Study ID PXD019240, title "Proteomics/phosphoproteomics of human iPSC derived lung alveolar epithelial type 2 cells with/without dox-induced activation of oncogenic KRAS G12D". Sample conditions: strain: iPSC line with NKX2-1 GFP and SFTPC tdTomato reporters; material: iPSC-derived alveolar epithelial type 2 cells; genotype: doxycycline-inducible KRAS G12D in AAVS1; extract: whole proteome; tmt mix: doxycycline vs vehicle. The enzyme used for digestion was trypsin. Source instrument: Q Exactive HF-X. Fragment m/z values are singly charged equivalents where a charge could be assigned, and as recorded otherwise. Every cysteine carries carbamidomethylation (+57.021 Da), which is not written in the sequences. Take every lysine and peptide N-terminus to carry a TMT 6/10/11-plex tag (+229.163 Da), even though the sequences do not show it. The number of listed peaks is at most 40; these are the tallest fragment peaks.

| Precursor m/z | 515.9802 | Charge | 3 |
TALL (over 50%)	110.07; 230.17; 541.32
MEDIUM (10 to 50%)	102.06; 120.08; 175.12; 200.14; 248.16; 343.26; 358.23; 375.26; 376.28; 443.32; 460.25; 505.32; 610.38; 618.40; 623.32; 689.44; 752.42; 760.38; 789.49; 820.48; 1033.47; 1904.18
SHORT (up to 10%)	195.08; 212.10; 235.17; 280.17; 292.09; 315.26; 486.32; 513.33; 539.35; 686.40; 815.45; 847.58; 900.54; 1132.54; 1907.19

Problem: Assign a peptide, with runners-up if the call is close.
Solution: LESQQLIEK (99%)

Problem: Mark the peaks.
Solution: 376.28 -> y1, 505.32 -> y2, 618.40 -> y3, 343.26 -> b1, 815.45 -> b5, 541.32 -> b3-H2O, 315.26 -> a1, 102.06 -> immonium E, 230.17 -> cleaved tag

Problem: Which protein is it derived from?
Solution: Kinesin-like protein KIF15 (KIF15, Q9NS87), residues 1206 to 1214.

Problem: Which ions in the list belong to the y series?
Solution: y1, y2 and y3.